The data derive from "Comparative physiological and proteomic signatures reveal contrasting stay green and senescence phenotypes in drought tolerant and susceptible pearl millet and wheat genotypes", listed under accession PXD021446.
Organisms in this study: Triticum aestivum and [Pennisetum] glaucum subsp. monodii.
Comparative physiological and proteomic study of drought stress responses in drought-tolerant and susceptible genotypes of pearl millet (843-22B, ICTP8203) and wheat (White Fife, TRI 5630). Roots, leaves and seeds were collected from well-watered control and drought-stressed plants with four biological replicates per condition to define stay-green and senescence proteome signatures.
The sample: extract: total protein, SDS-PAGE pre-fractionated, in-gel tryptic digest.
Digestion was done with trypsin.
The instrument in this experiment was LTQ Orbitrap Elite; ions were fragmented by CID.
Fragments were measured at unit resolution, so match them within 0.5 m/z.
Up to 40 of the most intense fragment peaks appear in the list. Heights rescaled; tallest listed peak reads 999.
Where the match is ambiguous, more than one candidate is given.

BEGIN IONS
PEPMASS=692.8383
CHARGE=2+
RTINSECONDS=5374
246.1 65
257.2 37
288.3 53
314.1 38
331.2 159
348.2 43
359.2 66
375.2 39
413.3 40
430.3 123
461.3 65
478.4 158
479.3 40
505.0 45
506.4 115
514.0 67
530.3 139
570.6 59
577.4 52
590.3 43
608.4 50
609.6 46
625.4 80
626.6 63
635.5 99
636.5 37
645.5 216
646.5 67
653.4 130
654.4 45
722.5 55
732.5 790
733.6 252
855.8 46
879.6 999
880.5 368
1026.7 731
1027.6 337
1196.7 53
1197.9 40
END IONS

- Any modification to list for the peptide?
  No, there is none to report.

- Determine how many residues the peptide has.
  The peptide has 12 residues.

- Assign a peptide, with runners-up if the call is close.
  GMGLFFSDNQLR
Assignment confidence: 99%
Could also be: none

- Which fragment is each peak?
  246.1	b3
288.3	y2
331.2	a4
359.2	b4
478.4	a5
506.4	b5
514.0	y8^2
530.3	y4
570.6	y9^2
625.4	a6
635.5	b6-H2O
636.5	b6-H2O iso1
645.5	y5
646.5	y5 iso1
653.4	b6
654.4	b6 iso1
722.5	b7-H2O
732.5	y6
733.6	y6 iso1
879.6	y7
880.5	y7 iso1
1026.7	y8
1027.6	y8 iso1
1196.7	y10
1197.9	y10 iso1

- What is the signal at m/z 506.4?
  m/z: 506.4 | Ion: b5 | Description: the first 5 residues (GMGLF), charge 1+

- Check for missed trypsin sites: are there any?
  There are none.

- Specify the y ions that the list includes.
  y2, y4, y5, y6, y7, y8, y9 and y10.

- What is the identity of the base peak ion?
  The identity of the m/z 879.6 peak is y7: the last 7 residues (FSDNQLR), charge 1+.